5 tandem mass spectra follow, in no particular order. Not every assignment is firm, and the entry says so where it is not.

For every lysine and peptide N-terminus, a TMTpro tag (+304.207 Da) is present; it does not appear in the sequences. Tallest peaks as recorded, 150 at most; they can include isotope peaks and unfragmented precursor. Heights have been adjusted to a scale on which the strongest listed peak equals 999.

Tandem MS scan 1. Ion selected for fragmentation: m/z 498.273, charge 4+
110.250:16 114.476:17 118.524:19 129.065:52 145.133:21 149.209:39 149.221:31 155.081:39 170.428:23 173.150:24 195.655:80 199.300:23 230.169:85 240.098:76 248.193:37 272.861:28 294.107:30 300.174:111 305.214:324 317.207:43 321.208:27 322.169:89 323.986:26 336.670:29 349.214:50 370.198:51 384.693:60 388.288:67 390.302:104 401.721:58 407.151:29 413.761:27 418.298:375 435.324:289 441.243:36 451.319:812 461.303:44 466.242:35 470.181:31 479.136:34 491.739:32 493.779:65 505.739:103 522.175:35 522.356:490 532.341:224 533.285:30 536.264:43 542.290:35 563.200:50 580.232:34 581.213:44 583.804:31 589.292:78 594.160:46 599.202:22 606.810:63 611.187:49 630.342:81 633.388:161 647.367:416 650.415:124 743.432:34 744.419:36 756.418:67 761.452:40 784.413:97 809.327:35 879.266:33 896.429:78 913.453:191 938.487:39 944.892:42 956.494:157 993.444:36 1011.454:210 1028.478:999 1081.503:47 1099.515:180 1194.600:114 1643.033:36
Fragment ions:
- 451.319: y1 +K
- 522.356: y2 +A
- 650.415: y3 +Q
- 418.298: b1 +L
- 532.341: b2 +N
- 647.367: b3 +D
- 913.453: b5 +LE[+23.9581]
- 1028.478: b6 +D
- 1099.515: b7 +A
- 633.388: y3-NH3
- 761.452: y4-NH3
- 606.810: y8-H2O++
- 630.342: b3-NH3
- 743.432: b4-NH3
- 896.429: b5-NH3
- 1011.454: b6-NH3
- 1081.503: b7-H2O
- 390.302: a1
- 441.243: int ALQQ
- 305.214: intact tag
Best candidate: LNDLEDALQQAK, carrying an aluminium ion in place of three protons (+23.958 Da) at an undetermined site - 90%

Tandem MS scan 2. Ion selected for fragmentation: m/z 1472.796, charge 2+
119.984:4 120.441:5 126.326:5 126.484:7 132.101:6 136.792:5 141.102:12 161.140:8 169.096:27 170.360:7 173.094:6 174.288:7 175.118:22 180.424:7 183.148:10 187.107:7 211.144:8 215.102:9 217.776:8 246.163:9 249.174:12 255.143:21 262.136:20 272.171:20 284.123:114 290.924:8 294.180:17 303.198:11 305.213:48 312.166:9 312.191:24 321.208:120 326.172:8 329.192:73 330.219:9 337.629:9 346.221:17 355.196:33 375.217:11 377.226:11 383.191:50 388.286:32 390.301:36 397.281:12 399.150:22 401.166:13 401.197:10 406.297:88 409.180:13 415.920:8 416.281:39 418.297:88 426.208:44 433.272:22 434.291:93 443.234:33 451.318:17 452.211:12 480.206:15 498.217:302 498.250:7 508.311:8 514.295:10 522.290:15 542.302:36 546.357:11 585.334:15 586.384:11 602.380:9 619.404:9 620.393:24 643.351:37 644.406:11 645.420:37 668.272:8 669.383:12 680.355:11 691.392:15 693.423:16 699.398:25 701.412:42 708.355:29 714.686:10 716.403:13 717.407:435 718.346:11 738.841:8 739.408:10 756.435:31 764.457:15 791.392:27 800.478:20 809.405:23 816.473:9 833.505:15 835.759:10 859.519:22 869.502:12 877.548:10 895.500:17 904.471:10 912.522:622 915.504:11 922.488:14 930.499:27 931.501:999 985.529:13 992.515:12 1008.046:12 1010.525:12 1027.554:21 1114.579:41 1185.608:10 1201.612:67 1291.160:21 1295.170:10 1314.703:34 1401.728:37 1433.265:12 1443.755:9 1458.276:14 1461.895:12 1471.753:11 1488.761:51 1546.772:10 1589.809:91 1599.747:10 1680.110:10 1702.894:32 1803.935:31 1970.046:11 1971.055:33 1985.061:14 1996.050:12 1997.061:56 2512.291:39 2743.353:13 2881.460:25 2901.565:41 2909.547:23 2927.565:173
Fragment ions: nothing assigned
Best candidate: no reliable match

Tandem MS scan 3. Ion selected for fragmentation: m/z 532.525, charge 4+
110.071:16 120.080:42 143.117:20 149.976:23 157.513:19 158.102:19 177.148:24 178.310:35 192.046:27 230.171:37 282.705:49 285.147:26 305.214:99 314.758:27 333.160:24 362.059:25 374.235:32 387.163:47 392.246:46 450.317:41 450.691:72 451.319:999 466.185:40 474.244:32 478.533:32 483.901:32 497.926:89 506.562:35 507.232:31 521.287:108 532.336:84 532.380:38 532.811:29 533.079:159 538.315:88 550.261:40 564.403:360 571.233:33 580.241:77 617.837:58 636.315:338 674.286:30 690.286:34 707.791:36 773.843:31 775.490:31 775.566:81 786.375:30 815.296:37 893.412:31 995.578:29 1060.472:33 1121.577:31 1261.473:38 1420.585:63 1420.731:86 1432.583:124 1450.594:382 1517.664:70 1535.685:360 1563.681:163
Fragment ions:
- 451.319: y1 +K
- 564.403: y2 +L
- 282.705: y2++
- 1121.577: y7
- 617.837: y8++ +L
- 1420.731: y10 +GE
- 392.246: b1 +S
- 521.287: b2 +E
- 636.315: b3 +D
- 893.412: b6 +AGE
- 1450.594: b11
- 1563.681: b12 +L
- 1432.583: b11-H2O
- 1535.685: a12
- 120.080: immonium F
- 305.214: intact tag
Best candidate: SEDAGELDFSGLLK, carrying a calcium ion in place of two protons (+37.947 Da) at an undetermined site - 90%

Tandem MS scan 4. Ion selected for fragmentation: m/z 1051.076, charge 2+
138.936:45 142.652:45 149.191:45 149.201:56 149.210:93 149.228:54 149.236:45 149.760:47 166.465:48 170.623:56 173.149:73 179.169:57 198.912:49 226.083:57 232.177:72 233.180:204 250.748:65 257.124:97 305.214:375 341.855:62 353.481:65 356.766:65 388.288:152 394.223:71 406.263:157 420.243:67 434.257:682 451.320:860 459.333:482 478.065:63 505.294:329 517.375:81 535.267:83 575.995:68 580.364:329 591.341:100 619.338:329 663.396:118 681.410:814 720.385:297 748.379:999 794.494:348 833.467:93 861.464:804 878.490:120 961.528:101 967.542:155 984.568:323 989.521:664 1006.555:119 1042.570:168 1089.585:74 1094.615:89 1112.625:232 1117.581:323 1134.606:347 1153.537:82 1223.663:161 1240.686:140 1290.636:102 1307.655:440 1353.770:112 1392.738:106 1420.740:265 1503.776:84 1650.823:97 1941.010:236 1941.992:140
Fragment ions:
- 451.320: y1 +K
- 580.364: y2 +E
- 681.410: y3 +T
- 794.494: y4 +I
- 984.568: y5 +W[+3.9949]
- 1112.625: y6 +Q
- 1240.686: y7 +Q
- 1353.770: y8 +L
- 434.257: b1 +E
- 505.294: b2 +A
- 619.338: b3 +N
- 748.379: b4 +E
- 861.464: b5 +L
- 989.521: b6 +Q
- 1117.581: b7 +Q
- 1307.655: b8 +W[+3.9949]
- 1420.740: b9 +I
- 1650.823: b11 +TE
- 663.396: y3-H2O
- 967.542: y5-NH3
- 1094.615: y6-H2O
- 1223.663: y7-NH3
- 1290.636: b8-NH3
- 1503.776: b10-H2O
- 406.263: a1
- 591.341: a3
- 720.385: a4
- 833.467: a5
- 961.528: a6
- 1089.585: a7
- 1392.738: a9
- 1042.570: p-NH3++
- 257.124: int QQ
- 305.214: intact tag
Best candidate: EANELQQW[+3.9949]ITEK - 90%

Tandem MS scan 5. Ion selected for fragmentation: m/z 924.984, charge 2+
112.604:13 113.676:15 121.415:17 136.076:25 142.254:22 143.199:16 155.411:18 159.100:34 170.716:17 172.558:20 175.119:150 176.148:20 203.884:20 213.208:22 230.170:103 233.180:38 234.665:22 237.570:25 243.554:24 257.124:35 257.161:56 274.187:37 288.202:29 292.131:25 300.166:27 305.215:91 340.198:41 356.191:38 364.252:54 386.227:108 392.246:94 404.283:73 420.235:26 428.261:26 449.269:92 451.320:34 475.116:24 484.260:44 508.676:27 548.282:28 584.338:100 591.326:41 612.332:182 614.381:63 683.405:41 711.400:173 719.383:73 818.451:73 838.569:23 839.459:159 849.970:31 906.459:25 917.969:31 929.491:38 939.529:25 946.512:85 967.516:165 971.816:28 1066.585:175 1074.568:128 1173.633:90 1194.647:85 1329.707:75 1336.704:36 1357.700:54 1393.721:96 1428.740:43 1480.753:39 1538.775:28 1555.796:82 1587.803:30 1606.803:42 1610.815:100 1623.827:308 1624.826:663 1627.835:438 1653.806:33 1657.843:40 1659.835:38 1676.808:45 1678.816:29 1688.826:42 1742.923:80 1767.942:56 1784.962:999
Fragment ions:
- 175.119: y1 +R
- 274.187: y2 +V
- 392.246: b1 +S
- 449.269: b2 +G
- 612.332: b3 +Y
- 711.400: b4 +V
- 839.459: b5 +Q
- 967.516: b6 +Q
- 1066.585: b7 +V
- 1194.647: b8 +Q
- 1357.700: b9 +Y
- 1428.740: b10 +A
- 257.161: y2-NH3
- 428.261: y4-CH4SO
- 591.326: y5-CH4SO
- 719.383: y6-CH4SO
- 818.451: y7-CH4SO
- 946.512: y8-CH4SO
- 1074.568: y9-CH4SO
- 1173.633: y10-CH4SO
- 1336.704: y11-CH4SO
- 1393.721: y12-CH4SO
- 364.252: a1
- 584.338: a3
- 683.405: a4
- 1329.707: a9
- 356.191: int VQQ
- 136.076: immonium Y
- 305.215: intact tag
Best candidate: SGYVQQVQYAM[+15.9949]VR - 99%

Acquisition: Species sampled: Mus musculus. The proteins underwent trypsin digestion. Spectra from Orbitrap Fusion Lumos.